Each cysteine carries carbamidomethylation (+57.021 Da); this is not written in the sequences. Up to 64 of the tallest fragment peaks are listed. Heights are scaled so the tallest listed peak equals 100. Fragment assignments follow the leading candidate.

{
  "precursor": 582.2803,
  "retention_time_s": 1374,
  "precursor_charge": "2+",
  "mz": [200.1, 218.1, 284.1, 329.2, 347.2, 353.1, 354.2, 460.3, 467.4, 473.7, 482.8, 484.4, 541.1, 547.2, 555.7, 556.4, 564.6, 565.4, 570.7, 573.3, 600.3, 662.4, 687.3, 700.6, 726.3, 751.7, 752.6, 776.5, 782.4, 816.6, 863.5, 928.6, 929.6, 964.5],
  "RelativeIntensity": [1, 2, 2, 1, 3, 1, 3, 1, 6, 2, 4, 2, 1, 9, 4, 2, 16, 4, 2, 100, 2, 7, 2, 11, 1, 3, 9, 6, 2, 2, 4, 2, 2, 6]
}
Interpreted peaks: 218.1 is y2, 347.2 is y3, 460.3 is y4, 547.2 is y5, 662.4 is y6, 776.5 is y7, 863.5 is y8, 964.5 is y9, 482.8 is y9++, 600.3 is b6-NH3, 928.6 is b9-H2O, 573.3 is precursor-H2O++, 929.6 is b9-H2O isotope
Top candidate: QATSNDSLEAK [99%]
PTMs: none
Intensity explained: 66%
Protein: Uncharacterized protein SAV0385 (SAV0385, P60854)
Taxon: Staphylococcus aureus

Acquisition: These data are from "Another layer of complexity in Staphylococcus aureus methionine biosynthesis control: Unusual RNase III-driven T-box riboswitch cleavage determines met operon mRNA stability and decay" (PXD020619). Species of origin: Staphylococcus aureus subsp. aureus str. Newman. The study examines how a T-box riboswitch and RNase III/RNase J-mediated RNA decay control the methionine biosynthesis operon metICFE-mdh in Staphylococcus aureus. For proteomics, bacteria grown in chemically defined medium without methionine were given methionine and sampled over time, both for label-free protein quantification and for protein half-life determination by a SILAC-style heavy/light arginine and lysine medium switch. enzyme=trypsin. Fragmentation: CID. Fragment tolerance: 0.5 m/z.